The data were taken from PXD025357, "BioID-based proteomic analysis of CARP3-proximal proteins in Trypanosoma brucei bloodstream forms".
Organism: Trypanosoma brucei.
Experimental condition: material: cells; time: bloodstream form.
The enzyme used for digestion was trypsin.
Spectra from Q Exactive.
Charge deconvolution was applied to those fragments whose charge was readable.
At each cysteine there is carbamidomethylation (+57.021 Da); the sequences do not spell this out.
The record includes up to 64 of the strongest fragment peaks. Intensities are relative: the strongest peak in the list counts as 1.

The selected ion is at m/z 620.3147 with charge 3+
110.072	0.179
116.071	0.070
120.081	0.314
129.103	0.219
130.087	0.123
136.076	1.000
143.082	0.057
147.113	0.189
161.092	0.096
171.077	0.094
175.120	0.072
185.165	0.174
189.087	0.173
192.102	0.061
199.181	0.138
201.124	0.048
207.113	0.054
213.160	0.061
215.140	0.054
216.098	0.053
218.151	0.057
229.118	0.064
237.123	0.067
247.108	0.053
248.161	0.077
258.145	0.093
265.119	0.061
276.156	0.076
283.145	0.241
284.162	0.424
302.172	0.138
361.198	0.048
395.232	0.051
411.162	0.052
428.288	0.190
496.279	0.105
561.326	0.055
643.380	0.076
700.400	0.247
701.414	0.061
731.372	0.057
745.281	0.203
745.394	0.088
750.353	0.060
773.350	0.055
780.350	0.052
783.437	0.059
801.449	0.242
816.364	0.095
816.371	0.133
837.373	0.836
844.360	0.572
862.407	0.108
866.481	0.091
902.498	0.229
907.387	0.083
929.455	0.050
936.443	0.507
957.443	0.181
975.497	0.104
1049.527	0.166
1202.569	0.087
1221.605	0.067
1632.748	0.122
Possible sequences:
* GGGYSHGEVITTGTNPLAK 99%
Modified residues: none | Elemental formula: C80H127N23O28 | Mass error: +0.1 ppm | Intensity explained: 39% | Bond coverage: 8 of 18 | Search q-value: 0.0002 | Neutral mass: 1857.922 Da
Matched peaks: imm(Y) 136.076 | b9 844.360 | y7 700.400 | y8 801.449 | y9 902.498 | y1-H2O 129.103 | y4 428.288 | y1 147.113 | b10 957.443 | imm(H) 110.072 | y1-NH3 130.087 | a9 816.364 | y6 643.380 | y8-H2O 783.437 | y2 218.151 | int. SHGE 411.162 | a10 929.455 | y2-NH3 201.124